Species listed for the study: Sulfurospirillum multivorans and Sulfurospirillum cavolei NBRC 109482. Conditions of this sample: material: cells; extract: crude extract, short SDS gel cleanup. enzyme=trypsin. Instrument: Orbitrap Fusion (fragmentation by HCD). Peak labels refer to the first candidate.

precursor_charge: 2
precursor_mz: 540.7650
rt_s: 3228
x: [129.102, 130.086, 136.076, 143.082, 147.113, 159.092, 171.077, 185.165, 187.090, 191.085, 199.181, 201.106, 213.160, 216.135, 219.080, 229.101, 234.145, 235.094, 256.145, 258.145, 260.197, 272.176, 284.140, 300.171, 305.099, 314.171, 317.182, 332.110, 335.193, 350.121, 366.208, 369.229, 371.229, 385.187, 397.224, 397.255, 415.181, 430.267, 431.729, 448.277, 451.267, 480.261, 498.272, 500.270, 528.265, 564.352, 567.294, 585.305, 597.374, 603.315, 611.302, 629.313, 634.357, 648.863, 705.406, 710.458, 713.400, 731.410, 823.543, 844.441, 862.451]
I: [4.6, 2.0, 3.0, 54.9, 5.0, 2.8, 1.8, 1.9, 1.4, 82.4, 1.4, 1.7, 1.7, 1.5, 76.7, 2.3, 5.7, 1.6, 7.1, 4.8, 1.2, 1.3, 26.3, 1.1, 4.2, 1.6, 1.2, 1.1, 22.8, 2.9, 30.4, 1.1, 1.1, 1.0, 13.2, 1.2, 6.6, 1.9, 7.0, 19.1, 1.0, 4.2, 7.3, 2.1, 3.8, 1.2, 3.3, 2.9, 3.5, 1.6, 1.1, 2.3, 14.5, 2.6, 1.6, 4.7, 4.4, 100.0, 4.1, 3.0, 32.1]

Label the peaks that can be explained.
147.113 (y1 +K), 234.145 (y2 +S), 335.193 (y3 +T), 448.277 (y4 +I), 634.357 (y5 +W), 731.410 (y6 +P), 366.208 (y6^2), 862.451 (y7 +M), 431.729 (y7^2), 219.080 (b2 +SM), 350.121 (b3 +M), 129.102 (y1-18), 130.086 (y1-17), 216.135 (y2-18), 317.182 (y3-18), 430.267 (y4-18), 713.400 (y6-18), 844.441 (y7-18), 332.110 (b3-18), 191.085 (a2), 201.106 (internal-MP-28), 229.101 (internal-MP), 256.145 (internal-PW-28), 272.176 (internal-WI-28), 284.140 (internal-PW), 300.171 (internal-WI), 397.224 (internal-PWI), 415.181 (internal-MPW), 498.272 (internal-PWIT), 528.265 (internal-MPWI), 585.305 (internal-PWITS), 159.092 (imm W)

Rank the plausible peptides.
SMMPWITSK - 99%